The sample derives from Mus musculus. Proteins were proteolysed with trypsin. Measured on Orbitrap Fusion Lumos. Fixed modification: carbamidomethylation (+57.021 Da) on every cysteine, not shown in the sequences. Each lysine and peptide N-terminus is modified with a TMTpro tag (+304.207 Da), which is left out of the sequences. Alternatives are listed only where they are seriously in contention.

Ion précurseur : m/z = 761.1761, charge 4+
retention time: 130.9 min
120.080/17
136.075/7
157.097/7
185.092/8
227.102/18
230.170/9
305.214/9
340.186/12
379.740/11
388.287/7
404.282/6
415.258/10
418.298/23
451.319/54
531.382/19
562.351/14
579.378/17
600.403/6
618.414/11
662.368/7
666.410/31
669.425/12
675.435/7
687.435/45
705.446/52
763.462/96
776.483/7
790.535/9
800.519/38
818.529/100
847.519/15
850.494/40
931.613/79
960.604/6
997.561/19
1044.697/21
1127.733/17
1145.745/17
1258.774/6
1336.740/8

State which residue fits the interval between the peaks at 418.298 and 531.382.
Observed difference: 113.084. Matching residue: leucine or isoleucine (L/I). Residue mass: 113.084.

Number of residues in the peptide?
Length: 22 residues.

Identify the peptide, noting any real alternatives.
LLSSLLLTMSNNNPELFSPSQK, probability 99%

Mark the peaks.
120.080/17 imm F
136.075/7 none
157.097/7 internal SP-CO
185.092/8 internal SP
227.102/18 internal PE
230.170/9 none
305.214/9 whole tag
340.186/12 internal PEL
379.740/11 none
388.287/7 none
404.282/6 none
415.258/10 none
418.298/23 b1
451.319/54 y1
531.382/19 b2
562.351/14 y2-NH3
579.378/17 y2
600.403/6 b3-H2O
618.414/11 b3
662.368/7 none
666.410/31 y3
669.425/12 none
675.435/7 none
687.435/45 b4-H2O
705.446/52 b4
763.462/96 y4
776.483/7 none
790.535/9 a5
800.519/38 b5-H2O
818.529/100 b5
847.519/15 none
850.494/40 y5
931.613/79 b6
960.604/6 none
997.561/19 y6
1044.697/21 b7
1127.733/17 b8-H2O
1145.745/17 b8
1258.774/6 b9-H2O
1336.740/8 y9

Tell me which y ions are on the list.
y1, y2, y3, y4, y5, y6 and y9.

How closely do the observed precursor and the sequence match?
Using the theoretical m/z of 761.1764, one obtains an error of -0.4 ppm.

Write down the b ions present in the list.
b1, b2, b3, b4, b5, b6, b7 and b8.

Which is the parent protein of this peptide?
Anaphase-promoting complex subunit 7 (Anapc7, Q9WVM3), residues 21 to 42.